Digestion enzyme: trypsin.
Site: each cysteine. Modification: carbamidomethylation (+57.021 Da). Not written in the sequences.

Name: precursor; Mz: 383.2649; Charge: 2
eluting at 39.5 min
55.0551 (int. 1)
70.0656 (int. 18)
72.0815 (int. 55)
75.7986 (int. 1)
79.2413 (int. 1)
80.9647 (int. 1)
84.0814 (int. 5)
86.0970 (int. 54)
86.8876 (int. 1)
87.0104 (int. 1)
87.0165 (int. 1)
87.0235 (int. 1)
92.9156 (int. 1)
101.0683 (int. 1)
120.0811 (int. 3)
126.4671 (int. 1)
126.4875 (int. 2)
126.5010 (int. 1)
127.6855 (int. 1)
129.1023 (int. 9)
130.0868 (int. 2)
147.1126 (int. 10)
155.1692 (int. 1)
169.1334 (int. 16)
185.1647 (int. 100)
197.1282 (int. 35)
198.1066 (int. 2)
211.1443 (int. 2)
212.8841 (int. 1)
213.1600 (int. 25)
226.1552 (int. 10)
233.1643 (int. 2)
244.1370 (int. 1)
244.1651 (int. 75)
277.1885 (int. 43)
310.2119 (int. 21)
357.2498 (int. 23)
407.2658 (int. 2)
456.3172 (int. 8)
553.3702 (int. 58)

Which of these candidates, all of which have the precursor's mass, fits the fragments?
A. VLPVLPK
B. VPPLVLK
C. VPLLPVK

A, i.e. VLPVLPK. For the b and y ions, the match counts are 8 for A, 3 for B and 4 for C.

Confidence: very strong
Peak identities:
147.1126: y1 +K
244.1651: y2 +P
357.2498: y3 +L
456.3172: y4 +V
553.3702: y5 +P
277.1885: y5 2+
213.1600: b2 +VL
310.2119: b3 +P
129.1023: y1-H2O
130.0868: y1-NH3
226.1552: y2-H2O
185.1647: a2
169.1334: internal PV-CO
197.1282: internal PV
211.1443: internal LP
407.2658: internal PVLP
70.0656: immonium P
72.0815: immonium V
84.0814: immonium K-NH3
86.0970: immonium L/I